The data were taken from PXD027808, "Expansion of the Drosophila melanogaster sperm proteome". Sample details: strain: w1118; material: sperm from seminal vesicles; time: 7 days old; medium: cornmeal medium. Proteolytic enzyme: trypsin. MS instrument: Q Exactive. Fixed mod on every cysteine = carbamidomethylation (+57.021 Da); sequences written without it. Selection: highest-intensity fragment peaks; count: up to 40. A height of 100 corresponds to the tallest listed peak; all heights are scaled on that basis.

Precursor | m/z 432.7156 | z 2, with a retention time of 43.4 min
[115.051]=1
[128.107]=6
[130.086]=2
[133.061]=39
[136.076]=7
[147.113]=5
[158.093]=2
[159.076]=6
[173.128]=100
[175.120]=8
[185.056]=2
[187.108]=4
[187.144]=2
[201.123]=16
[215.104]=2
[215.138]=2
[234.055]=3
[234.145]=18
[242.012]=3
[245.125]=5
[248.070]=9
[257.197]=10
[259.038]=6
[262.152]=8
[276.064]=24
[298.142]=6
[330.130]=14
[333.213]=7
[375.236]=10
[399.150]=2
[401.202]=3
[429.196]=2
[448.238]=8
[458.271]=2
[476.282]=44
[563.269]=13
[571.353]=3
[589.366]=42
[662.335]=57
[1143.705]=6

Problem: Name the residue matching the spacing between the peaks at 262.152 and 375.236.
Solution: The observed gap, 113.084, agrees with the residue mass of leucine or isoleucine (L/I), 113.084.

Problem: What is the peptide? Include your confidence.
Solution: DCLTLSR
How sure: confident
Runners-up: -

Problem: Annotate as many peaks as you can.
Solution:
y4: 476.282
y5: 589.366
b2: 276.064
y3: 375.236
a2: 248.070
y2: 262.152
y1: 175.120
y2-NH3: 245.125
y5-H2O: 571.353
y1-NH3: 158.093
y4-H2O: 458.271

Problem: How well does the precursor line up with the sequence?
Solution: Using the theoretical m/z of 432.7158, one obtains an error of -0.5 ppm.